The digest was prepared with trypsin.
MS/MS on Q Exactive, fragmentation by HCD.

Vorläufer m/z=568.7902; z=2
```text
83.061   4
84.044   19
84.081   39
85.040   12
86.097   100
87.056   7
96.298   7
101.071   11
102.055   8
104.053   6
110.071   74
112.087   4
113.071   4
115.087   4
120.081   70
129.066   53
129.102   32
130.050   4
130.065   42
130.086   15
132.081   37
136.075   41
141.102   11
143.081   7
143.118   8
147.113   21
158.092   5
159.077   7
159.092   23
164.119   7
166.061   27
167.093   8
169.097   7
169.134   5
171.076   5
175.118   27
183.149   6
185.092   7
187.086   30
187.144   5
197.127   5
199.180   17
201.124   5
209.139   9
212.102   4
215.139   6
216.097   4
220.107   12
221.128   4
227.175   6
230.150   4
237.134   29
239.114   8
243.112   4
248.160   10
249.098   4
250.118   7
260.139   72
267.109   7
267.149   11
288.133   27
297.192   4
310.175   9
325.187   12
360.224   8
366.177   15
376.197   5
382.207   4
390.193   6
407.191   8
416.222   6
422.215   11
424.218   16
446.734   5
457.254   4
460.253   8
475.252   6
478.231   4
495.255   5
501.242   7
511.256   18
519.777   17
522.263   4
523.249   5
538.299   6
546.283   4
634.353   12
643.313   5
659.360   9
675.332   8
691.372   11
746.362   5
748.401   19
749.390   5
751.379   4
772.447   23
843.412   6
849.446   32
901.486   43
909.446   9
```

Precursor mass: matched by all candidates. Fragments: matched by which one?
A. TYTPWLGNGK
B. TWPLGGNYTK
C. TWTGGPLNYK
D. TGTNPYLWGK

C, sequence TWTGGPLNYK. Ion matches (b and y): 1 for A, 4 for B, 8 for C and 3 for D.

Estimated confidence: confident
Peak assignments: 84.081: Imm-K-NH3 | 86.097: Imm-L/I | 87.056: Imm-N | 129.102: y1-H2O | 130.086: y1-NH3 | 136.075: Imm-Y | 147.113: y1 | 159.092: Imm-W | 212.102: int. GGP | 216.097: int. TGG | 260.139: a2 | 288.133: b2 | 310.175: y2 | 325.187: int. PLN | 382.207: int. GPLN | 407.191: y3-NH3 | 416.222: y8-H2O(2+) | 424.218: y3 | 634.353: y5 | 691.372: y6 | 748.401: y7 | 849.446: y8
Probably co-isolated: VHELANWLR [z=2] - 175.118: y1 | 237.134: b2 | 366.177: b3 | 659.360: y5 | 772.447: y6 | 901.486: y7